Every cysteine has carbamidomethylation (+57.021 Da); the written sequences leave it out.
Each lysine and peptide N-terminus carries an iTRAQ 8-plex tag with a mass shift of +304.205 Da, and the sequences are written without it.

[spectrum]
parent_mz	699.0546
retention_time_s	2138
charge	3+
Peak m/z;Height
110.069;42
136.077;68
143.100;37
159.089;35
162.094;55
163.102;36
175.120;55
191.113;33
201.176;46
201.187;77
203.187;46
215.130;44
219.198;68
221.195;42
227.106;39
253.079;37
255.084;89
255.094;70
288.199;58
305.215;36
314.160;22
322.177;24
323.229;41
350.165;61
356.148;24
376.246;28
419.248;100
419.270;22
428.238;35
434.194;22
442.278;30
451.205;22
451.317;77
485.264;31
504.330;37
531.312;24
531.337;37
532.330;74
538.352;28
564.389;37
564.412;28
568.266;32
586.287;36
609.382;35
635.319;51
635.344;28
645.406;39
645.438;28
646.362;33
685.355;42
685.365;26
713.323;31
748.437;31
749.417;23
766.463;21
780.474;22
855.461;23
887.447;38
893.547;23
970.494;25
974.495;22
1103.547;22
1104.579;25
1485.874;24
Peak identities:
y1	451.317
y2	564.412
y4	780.474
y5	893.547
b1	419.248
b3	635.319
b6	974.495
b7	1103.547
Sequence: NSELPEEVITDLK
Match confidence: 90%
Mods: only the fixed ones
Explained intensity: 14%
Bonds covered: 8 of 12
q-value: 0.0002
Neutral mass: 2094.142 Da
Order not fixed by the main ion series: S2-E3, L4-E6, T10-D11

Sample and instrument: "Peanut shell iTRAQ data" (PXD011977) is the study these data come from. Sample origin: Arachis hypogaea. enzyme=trypsin. Instrument of acquisition: TripleTOF 5600.